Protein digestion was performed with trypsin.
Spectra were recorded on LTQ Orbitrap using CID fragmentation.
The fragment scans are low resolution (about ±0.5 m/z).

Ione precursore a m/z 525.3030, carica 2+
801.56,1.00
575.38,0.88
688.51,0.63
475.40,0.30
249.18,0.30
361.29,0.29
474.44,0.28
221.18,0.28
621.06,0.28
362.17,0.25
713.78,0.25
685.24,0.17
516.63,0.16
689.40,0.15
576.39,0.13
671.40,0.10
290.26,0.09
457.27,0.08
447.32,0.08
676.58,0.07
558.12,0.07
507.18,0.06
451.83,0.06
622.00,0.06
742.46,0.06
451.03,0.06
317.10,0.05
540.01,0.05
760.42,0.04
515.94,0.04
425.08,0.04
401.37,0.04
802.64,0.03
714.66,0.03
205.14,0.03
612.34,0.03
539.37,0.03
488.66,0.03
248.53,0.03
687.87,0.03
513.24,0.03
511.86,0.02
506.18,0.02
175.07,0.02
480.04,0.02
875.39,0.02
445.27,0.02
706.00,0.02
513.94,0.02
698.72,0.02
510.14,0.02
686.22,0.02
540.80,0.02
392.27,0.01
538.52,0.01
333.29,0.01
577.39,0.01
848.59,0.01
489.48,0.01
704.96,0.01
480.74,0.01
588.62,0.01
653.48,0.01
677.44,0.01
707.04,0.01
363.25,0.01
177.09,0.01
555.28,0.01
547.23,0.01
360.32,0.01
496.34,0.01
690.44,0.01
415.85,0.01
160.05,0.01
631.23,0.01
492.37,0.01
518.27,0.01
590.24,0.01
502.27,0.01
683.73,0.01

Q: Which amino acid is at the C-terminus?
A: Arginine [R].

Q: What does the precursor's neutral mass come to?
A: A neutral mass of 1048.591 Da follows from (m/z − 1.00728) × 2.

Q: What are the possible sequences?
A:
1. TFLITIADR | 0.99

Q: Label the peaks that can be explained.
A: y1 (175.07); a2 (221.18); b2 (249.18); y2 (290.26); y3 (361.29); y7++ (401.37); y4-NH3 or b4-H2O (457.27); y4 (474.44); b4 (475.40); precursor-H2O++ (516.63); y5 (575.38); y6-NH3 or b6-H2O (671.40); y6 (688.51); b7-H2O (742.46); b7 (760.42); y7 (801.56); y7 13C (802.64)

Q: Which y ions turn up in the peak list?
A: y1, y2, y3, y4, y5, y6 and y7.